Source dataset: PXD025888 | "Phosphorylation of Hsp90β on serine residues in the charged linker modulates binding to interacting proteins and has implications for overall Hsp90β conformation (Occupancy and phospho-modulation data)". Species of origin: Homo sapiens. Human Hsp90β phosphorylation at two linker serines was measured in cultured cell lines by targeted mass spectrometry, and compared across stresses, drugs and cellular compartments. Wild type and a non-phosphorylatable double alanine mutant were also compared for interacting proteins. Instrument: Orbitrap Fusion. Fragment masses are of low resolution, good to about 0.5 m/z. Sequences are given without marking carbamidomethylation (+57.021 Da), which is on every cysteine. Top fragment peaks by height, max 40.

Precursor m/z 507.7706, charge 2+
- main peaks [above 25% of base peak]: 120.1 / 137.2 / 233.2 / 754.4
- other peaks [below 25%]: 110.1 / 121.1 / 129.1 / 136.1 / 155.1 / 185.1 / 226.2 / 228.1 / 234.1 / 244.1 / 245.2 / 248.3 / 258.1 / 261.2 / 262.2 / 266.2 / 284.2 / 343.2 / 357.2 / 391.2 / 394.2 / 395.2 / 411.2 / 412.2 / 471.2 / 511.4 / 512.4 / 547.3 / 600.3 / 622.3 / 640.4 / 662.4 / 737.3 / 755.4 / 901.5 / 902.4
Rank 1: LFNEVQEK[Label:13C(6)15N(2)] 0.99
Calculated mass: 1013.5273 Da; Source protein: RNA cytidine acetyltransferase (NAT10, Q9H0A0); Species: Homo sapiens; Residues whose order the peaks leave open: none
Explained peaks:
120.1  imm(F)
233.2  a2
754.4  y6
137.2  y1-18
395.2  y3-17
901.5  y7
511.4  y4
412.2  y3
755.4  y6 isotope
244.1  b2-17
394.2  y3-18
284.2  y2
902.4  y7 isotope
261.2  b2
640.4  y5
155.1  y1
737.3  y6-17
266.2  y2-18
357.2  b3-18
622.3  y5-18
512.4  y4 isotope